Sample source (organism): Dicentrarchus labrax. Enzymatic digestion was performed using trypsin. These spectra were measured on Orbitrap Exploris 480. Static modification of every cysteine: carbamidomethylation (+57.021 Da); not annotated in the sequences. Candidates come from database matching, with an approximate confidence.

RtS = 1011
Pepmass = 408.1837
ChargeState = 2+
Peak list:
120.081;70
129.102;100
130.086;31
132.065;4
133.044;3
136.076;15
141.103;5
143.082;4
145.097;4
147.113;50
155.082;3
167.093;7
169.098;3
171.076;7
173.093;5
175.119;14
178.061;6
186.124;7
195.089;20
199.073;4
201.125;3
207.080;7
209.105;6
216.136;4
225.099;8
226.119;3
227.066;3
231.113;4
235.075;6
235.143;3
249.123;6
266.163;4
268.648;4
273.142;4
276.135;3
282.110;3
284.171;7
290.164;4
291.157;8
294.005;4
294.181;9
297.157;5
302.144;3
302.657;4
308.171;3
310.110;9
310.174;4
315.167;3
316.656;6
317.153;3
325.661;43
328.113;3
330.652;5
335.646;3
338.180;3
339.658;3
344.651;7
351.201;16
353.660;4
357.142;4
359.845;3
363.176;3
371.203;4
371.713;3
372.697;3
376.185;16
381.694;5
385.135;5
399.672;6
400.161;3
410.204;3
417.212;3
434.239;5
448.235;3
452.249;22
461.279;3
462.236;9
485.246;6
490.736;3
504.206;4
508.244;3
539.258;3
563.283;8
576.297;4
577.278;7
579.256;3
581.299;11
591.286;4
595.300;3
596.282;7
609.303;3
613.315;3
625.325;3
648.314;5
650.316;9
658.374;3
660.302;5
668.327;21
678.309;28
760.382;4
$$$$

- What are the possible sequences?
  1. M[Oxidation]SETGFK | 99%

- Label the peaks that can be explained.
  120.081 = immonium F | 129.102 = y1-H2O | 130.086 = y1-NH3 | 147.113 = y1 | 171.076 = b2-CH4SO | 207.080 = a2 | 235.075 = b2 | 294.181 = y2 | 325.661 = y6-H2O++ | 351.201 = y3 | 376.185 = parent-CH4SO++ | 399.672 = parent-NH3++ | 434.239 = y4-H2O | 452.249 = y4 | 563.283 = y5-H2O | 581.299 = y5 | 650.316 = y6-H2O | 668.327 = y6

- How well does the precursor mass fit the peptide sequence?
  Using the theoretical m/z of 408.1838, one obtains an error of -0.3 ppm.

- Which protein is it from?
  Fibronectin (fn1a, A0A8C4H1X0), residues 2338 to 2344 (other genes whose proteins hold it: 1).

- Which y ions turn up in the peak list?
  y1, y2, y3, y4, y5 and y6.